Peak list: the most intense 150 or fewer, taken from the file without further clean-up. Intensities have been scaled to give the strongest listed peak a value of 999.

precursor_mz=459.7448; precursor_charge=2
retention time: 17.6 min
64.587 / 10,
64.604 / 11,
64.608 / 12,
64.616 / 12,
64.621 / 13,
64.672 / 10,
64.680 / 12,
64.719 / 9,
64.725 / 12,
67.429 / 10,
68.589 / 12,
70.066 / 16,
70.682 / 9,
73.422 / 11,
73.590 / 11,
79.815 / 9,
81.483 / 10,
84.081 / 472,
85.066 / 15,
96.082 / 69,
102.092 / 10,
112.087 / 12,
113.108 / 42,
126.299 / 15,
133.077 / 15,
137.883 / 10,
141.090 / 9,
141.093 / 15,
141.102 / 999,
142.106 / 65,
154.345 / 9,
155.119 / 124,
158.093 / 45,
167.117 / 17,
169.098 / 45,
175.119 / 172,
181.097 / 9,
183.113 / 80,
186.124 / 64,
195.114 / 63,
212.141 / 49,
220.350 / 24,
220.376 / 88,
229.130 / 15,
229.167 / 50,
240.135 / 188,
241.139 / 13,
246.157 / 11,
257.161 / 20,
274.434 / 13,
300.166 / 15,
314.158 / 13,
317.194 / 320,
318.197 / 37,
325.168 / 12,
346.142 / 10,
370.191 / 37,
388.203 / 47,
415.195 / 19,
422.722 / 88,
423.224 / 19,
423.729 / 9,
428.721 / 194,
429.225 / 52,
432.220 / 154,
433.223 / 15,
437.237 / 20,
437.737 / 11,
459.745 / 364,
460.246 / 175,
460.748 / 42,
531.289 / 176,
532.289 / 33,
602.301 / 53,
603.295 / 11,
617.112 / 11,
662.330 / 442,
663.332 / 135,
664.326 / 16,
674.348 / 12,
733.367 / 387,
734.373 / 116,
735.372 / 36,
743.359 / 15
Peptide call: K[Carbamidomethyl]AMVDAAR
Match probability: 60%
Next best: [Carbamidomethyl]-KAMVDAAR, 30%
Observed mass: 917.475 Da
Annotation under the best match: Imm-R-17 (112.09); y1-17 (158.09); y1 (175.12); y2-17 (229.13); a2 (229.17); b2-17 (240.14); b2-17 M+1 (241.14); y2 (246.16); b2 (257.16); y3-17 (300.17); y3 (317.19); y3 M+1 (318.20); int MVD (346.14); b3-18 (370.19); b3 (388.20); y4-17 (415.20); y4 (432.22); y4 M+1 (433.22); precursor^2 (459.75); precursor^2 M+1 (460.25); precursor^2 M+2 (460.75); y5 (531.29); y5 M+1 (532.29); b5 (602.30); y6 (662.33); y6 M+1 (663.33); y7 (733.37); y7 M+1 (734.37); y7 M+2 (735.37)

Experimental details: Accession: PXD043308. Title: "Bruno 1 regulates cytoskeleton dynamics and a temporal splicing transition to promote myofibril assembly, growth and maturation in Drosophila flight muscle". The sample material stems from Drosophila melanogaster. Conditions of this sample: material: flight muscle. For digestion, trypsin was used. The instrument was Q Exactive HF, and the fragmentation method was HCD.